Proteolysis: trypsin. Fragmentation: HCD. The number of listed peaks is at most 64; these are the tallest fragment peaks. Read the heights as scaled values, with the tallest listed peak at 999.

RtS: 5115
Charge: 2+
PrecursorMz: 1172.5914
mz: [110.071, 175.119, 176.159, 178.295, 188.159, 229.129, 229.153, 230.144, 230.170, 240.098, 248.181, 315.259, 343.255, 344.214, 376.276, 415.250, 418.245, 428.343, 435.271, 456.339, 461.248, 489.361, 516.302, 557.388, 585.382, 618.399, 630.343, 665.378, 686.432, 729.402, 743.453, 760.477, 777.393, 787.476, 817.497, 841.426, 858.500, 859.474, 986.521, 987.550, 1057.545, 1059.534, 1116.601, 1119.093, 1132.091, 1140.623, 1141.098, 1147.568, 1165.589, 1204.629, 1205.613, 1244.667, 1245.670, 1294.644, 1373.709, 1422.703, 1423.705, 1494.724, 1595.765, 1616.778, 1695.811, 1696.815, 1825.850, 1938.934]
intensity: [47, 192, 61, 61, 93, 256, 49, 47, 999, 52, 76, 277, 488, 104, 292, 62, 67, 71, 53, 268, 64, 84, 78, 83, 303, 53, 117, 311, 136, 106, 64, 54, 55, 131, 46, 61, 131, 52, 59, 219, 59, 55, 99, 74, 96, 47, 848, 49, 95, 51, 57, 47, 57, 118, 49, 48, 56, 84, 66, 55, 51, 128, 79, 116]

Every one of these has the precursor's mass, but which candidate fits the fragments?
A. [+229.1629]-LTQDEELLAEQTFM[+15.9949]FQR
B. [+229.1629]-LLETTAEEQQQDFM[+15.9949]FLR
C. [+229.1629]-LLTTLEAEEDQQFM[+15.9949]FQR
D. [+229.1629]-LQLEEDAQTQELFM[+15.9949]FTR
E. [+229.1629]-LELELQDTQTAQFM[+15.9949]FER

Option B.

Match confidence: 0.99
What each peak is:
m/z 175.119: y1
m/z 230.170: cleaved tag
m/z 315.259: a1
m/z 343.255: b1
m/z 418.245: y3-NH3
m/z 428.343: a2
m/z 435.271: y3
m/z 456.339: b2
m/z 557.388: a3
m/z 585.382: b3
m/z 665.378: y5-CH4SO
m/z 686.432: b4
m/z 787.476: b5
m/z 987.550: b7
m/z 1116.601: b8
m/z 1244.667: b9
m/z 1245.670: b9 M+1
m/z 1695.811: y14-CH4SO